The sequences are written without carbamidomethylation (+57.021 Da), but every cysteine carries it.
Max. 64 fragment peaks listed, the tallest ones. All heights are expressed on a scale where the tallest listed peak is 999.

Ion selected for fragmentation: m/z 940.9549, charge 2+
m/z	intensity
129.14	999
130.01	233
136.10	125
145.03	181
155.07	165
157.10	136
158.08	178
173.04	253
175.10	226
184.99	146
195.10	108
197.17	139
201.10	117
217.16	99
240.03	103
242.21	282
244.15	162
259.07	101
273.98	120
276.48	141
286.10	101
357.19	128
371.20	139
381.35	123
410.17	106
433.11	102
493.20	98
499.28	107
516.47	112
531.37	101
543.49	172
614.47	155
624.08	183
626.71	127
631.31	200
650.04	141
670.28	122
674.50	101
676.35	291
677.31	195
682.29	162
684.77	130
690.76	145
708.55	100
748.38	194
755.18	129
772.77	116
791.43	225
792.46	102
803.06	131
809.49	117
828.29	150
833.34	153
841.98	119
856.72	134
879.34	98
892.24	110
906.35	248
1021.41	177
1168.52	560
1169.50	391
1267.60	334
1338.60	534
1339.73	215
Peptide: TALKEAVFDDDMEQLR
Confidence in the match: firm
Competing matches: none in contention
Chemical formula: C80H129N21O29S
Precursor error: -1.8 ppm
Share of listed intensity explained: 39%
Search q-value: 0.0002
Protein match: Cytoplasmic linker associated protein 1 (Clasp1, F1LNQ9)
Residues: 1319-1334
Measured neutral mass: 1879.895 Da
Fragment ions: 1168.52 (y9); 1338.60 (y11); 1169.50 (y9 isotope); 1267.60 (y10); 676.35 (y5); 173.04 (b2); 906.35 (y7); 175.10 (y1); 791.43 (y6); 1339.73 (y11 isotope); 145.03 (a2); 158.08 (y1-17); 1021.41 (y8); 155.07 (b2-18); 614.47 (b6); 157.10 (y1-18); 792.46 (y6 isotope); 286.10 (b3)

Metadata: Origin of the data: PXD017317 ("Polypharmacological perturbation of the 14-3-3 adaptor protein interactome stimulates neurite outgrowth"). Material from Rattus norvegicus was analysed. Proteins were cut into peptides with trypsin. The experiment used Orbitrap Fusion as its mass spectrometer. The fragment scans are low resolution (about ±0.5 m/z).